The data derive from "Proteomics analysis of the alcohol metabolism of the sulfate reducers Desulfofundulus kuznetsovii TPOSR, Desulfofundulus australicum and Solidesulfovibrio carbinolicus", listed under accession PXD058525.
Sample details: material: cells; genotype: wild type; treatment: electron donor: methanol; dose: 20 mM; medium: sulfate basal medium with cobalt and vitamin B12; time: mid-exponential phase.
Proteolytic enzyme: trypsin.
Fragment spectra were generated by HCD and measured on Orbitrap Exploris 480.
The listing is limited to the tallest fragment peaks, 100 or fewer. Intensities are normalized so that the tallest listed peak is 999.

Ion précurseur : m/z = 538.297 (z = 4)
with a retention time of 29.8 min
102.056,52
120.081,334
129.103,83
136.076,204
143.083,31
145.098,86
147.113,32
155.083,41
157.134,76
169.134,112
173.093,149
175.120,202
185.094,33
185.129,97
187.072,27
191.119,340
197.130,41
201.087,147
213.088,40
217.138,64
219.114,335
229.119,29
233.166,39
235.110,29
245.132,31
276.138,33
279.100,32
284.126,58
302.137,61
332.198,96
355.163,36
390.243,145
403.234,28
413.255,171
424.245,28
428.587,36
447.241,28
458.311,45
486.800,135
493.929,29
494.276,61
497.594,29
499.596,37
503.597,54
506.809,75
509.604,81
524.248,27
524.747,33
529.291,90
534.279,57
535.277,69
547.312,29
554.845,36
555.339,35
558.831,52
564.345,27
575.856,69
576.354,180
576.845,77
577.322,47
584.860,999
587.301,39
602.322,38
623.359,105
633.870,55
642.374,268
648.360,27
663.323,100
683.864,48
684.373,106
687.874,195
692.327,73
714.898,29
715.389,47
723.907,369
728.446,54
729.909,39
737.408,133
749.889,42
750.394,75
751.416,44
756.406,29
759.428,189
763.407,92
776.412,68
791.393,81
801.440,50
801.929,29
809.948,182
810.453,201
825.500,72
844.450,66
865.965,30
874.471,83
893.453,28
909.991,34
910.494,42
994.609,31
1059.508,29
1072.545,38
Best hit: AFIAETAYDPVFGARPLRR
Confidence: confident, 99%
Modifications: none
Molecular formula: C99H152N28O26
Monoisotopic mass: 2149.1433 Da
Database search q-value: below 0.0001
Stretches of unproven order: A1-F2, P10-V11, F12-R18
Peak annotations:
immonium E: 102.056
immonium F: 120.081
immonium Y: 136.076
TA-CO internal: 145.098
TA-H2O internal: 155.083
IA-CO internal: 157.134
PV-CO internal: 169.134
TA internal: 173.093
y1: 175.120
DP-CO internal: 185.094
IA internal: 185.129
a2: 191.119
PV internal: 197.130
AE internal: 201.087
DP internal: 213.088
b2: 219.114
AY internal: 235.110
FGA internal: 276.138
YD internal: 279.100
AET-H2O internal: 284.126
AET internal: 302.137
b3: 332.198
y10(3+): 390.243
b4: 403.234
y11(3+): 428.587
y8(2+): 486.800
y10-NH3(2+): 576.354
y10(2+): 584.860
y11(2+): 642.374
y12-H2O(2+): 714.898
y12-NH3(2+): 715.389
y12(2+): 723.907
y13(2+): 759.428
y14-NH3(2+): 801.440
y14(2+): 809.948
y14(2+)+i: 810.453
y15-NH3(2+): 865.965
y15(2+): 874.471
y16(2+): 909.991
y16(2+)+i: 910.494